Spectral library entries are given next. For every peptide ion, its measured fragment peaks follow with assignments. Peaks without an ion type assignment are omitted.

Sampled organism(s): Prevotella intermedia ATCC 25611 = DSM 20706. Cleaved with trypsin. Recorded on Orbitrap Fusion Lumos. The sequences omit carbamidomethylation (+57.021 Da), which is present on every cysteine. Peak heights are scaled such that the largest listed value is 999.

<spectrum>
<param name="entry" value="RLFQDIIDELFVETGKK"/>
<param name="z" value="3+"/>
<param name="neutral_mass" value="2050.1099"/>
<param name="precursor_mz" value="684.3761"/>
<mz>120.080 129.102 147.112 186.123 201.123 217.082 219.149 227.066 229.118 244.092 245.076 247.144 270.192 273.162 275.207 287.171 322.163 330.676 332.229 358.161 387.218 404.731 416.213 417.261 433.276 443.760 461.274 477.234 501.273 516.789 544.307 545.318 562.319 565.795 643.322 660.346 661.387 745.435 756.403 773.430 790.448 808.455 858.519 886.513 921.539 1001.539 1032.568 1050.583 1102.584 1103.595 1130.582 1147.599 1165.607 1215.678 1216.678 1243.666 1278.691 1390.725</mz>
<intensity>171 88 52 52 61 41 55 24 134 23 169 28 48 23 34 67 28 89 89 95 71 89 29 87 211 59 57 26 52 21 61 118 287 101 34 999 393 29 38 902 32 782 52 228 265 345 21 171 24 32 583 27 546 25 27 196 142 33</intensity>
<annotation>"imm F" "y1-H2O" "y1" "internal GK" "internal DI-CO" "internal DE-CO" "internal FV-CO" "internal DE-H2O" "internal DI" "internal QD" "internal DE" "internal FV" "b2" "b4 2+" "y2" "internal TGK" "b5-NH3 2+" "b5 2+" "y3" "internal IDE" "b6 2+" "y7 2+" "internal ETGK" "b3" "y4" "b7 2+" "y8 2+" "internal FVET" "b8 2+" "y9-H2O 2+" "y5-H2O" "b4" "y5" "b9 2+" "b5-NH3" "b5" "y6" "a6" "b6-NH3" "b6" "y7-H2O" "y7" "a7" "b7" "y8" "b8" "y9-H2O" "y9" "a9" "a9 M+1" "b9" "y10-H2O" "y10" "a10" "a10 M+1" "b10" "y11" "b11"</annotation>
</spectrum>
How sure: 99%